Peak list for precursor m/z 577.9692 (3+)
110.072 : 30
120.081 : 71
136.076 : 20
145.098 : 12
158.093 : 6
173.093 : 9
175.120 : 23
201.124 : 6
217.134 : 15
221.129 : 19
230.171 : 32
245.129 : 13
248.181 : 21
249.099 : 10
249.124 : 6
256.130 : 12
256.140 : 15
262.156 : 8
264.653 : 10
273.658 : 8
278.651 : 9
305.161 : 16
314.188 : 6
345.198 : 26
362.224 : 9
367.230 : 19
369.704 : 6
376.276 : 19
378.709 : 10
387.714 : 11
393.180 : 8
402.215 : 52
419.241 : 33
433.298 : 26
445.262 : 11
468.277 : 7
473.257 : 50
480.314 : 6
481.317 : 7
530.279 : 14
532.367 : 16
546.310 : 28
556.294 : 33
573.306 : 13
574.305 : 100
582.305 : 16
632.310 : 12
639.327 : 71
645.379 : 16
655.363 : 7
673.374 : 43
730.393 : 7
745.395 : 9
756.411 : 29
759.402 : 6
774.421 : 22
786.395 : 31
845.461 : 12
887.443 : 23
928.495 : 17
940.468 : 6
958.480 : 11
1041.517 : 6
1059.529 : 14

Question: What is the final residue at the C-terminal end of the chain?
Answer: Arginine (R)

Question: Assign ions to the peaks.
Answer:
m/z 175.120: y1 +R
m/z 419.241: y3 +PF
m/z 582.305: y4 +Y
m/z 639.327: y5 +G
m/z 786.395: y6 +F
m/z 887.443: y7 +T
m/z 958.480: y8 +A
m/z 1059.529: y9 +T
m/z 345.198: b1 +[TMT6plex]-N[Deamidated]
m/z 473.257: b2 +Q
m/z 574.305: b3 +T
m/z 673.374: b4 +V
m/z 774.421: b5 +T
m/z 845.461: b6 +A
m/z 158.093: y1-NH3
m/z 305.161: y2-NH3
m/z 402.215: y3-NH3
m/z 940.468: y8-H2O
m/z 1041.517: y9-H2O
m/z 556.294: b3-H2O
m/z 655.363: b4-H2O
m/z 756.411: b5-H2O
m/z 928.495: b7-H2O
m/z 445.262: a2
m/z 546.310: a3
m/z 645.379: a4
m/z 145.098: internal-TA-CO
m/z 173.093: internal-TA
m/z 201.124: internal-TV
m/z 217.134: internal-PF-CO
m/z 221.129: internal-TF-CO
m/z 245.129: internal-PF
m/z 249.124: internal-TF
m/z 120.081: imm(F)
m/z 136.076: imm(Y)
m/z 230.171: cleaved tag

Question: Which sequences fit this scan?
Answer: [TMT6plex]-N[Deamidated]QTVTATFGYPFR - confident